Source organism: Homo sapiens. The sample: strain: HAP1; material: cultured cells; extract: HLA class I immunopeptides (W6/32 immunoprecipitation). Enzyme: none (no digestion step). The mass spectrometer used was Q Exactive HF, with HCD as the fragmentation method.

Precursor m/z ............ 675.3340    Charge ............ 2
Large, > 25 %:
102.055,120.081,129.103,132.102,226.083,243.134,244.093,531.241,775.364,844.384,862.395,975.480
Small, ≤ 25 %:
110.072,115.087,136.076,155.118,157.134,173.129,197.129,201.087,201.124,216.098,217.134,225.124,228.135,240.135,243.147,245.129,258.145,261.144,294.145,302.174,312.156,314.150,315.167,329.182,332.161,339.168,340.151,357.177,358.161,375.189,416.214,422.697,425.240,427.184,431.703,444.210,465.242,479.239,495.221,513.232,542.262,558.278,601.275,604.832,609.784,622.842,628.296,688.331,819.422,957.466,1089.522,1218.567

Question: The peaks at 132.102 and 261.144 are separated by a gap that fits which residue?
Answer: Gap of 129.042 observed, consistent with residue mass 129.043 for glutamate (E).

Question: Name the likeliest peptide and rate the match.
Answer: KEASDPFSLNEL [99%]

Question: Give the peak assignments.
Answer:
imm. E	102.055
imm. F	120.081
y1	132.102
int. SL-CO	173.129
int. EA	201.087
int. SL	201.124
int. NE-CO	216.098
int. PF-CO	217.134
int. NE-H2O	226.083
int. LN	228.135
b2-H2O	240.135
y2-H2O	243.134
int. NE	244.093
int. PF	245.129
b2	258.145
y2	261.144
b3-NH3	312.156
int. PFS-H2O	314.150
int. SLN	315.167
b3	329.182
int. PFS	332.161
y3-H2O	357.177
y3-NH3	358.161
y3	375.189
b4	416.214
b8-H2O 2+	422.697
b8 2+	431.703
int. SLNE	444.210
b9-H2O 2+	479.239
b5-H2O	513.232
b5	531.241
y5-NH3	558.278
b11-NH3 2+	601.275
b11 2+	609.784
b6	628.296
int. PFSLNE	688.331
b7	775.364
y7	819.422
b8-H2O	844.384
b8	862.395
b9-H2O	957.466
b9	975.480
b10	1089.522
b11	1218.567